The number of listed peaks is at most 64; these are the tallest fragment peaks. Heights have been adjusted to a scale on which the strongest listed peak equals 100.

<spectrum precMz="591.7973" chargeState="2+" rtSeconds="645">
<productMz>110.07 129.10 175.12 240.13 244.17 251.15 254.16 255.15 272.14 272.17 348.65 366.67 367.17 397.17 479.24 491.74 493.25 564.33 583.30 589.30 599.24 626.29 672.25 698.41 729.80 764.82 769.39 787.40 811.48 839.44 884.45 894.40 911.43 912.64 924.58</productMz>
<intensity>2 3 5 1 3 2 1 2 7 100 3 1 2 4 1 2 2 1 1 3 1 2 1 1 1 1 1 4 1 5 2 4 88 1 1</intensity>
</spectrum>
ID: RDPAGEAVDPR, probability 90%
Calculated monoisotopic mass: 1181.5789 Da; Explained intensity: 81%; Bond coverage: 4 of 10; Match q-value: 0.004; Source protein: Zinc finger CCHC domain-containing protein 3 (ZCCHC3, Q9NUD5); Organism: Homo sapiens; Neutral mass: 1181.580 Da
Explained peaks:
mz,ion
272.17,y2
911.43,b9
272.14,b2
175.12,y1
894.40,b9-NH3
255.15,y2-NH3
626.29,b6
254.16,y2-H2O
479.24,b5-H2O

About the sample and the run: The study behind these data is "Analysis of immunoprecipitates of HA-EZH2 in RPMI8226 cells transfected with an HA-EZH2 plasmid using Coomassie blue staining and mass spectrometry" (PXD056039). This one is from Homo sapiens. The sample: strain: RPMI8226; material: myeloma cell line immunoprecipitate; genotype: transfected with HA-EZH2 plasmid; treatment: anti-HA immunoprecipitation (bait HA-EZH2); extract: anti-HA immunoprecipitate, SDS-PAGE gel band, trypsin digest. The enzyme used for digestion was trypsin. The measurements used LTQ Orbitrap as the mass spectrometer and HCD for fragmentation.